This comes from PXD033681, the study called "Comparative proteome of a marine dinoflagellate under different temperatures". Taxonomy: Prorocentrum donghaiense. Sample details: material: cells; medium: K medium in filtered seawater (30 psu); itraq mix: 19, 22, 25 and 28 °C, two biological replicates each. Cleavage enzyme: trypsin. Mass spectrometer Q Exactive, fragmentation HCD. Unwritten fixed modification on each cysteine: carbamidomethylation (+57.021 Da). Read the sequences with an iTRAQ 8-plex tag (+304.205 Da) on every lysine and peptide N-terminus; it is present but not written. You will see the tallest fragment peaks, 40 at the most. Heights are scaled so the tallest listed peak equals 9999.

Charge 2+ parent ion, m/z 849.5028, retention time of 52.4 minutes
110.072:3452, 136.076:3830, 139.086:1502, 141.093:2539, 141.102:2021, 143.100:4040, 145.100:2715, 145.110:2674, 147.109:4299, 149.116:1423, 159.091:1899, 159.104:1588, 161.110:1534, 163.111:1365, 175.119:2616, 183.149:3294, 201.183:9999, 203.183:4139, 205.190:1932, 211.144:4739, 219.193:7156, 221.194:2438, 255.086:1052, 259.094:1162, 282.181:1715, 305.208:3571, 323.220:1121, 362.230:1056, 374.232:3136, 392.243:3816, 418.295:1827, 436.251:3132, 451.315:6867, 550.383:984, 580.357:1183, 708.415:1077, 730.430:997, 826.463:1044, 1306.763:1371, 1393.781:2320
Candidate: SPLQFLQEK, 0.90
Modified residues: only the fixed ones | Formula: C64[13C]14H128N18[15N]2O21 | Theoretical neutral mass: 1696.9973 Da | Mass error: -3.7 ppm | Bonds covered: 5 of 8 | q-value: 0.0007 | Precursor neutral mass: 1696.991 Da | Order not shown by the fragments: P2-Q4, F5-L6
Labelled peaks: 305.21: cleaved tag, 392.24: b1, 451.32: y1, 580.36: y2, 708.42: y3, 730.43: b4, 1306.76: y8